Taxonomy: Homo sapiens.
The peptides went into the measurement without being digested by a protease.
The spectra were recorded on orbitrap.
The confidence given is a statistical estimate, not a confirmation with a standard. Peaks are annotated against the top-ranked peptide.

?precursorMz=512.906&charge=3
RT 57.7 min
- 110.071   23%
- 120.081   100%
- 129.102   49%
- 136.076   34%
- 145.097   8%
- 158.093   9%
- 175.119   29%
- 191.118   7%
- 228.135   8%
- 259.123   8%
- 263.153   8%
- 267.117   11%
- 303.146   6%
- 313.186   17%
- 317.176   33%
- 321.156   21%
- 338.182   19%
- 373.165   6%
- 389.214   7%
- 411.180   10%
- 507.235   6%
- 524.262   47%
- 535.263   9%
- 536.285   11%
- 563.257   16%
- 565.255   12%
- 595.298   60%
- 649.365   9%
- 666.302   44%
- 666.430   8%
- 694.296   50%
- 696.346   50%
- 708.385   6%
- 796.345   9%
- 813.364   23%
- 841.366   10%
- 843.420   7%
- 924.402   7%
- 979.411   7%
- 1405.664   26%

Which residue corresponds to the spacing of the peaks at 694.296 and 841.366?
The step is 147.070; phenylalanine (F) has residue mass 147.068 and matches it.

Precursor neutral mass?
Result 1535.696 Da; calc: (m/z − 1.00728) × 3.

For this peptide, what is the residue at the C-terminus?
The residue is arginine (R).

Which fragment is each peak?
imm. F	120.081
imm. Y	136.076
y1-NH3	158.093
y1	175.119
a2	267.117
y2-NH3	321.156
y2	338.182
y3	524.262
internal YRNE	563.257
b4	565.255
y4	595.298
a5	666.302
b5	694.296
y5	696.346
b6	841.366
y6	843.420
b7-H2O	924.402
y10	1405.664

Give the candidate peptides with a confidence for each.
MYRNEFTAWYR
Assignment confidence: firm, 99%
Likely also present: GVAFIFNQK, charge 2, m/z 512.29; its peaks: b3 228.135, y3 389.214, y4 536.285, y5 649.365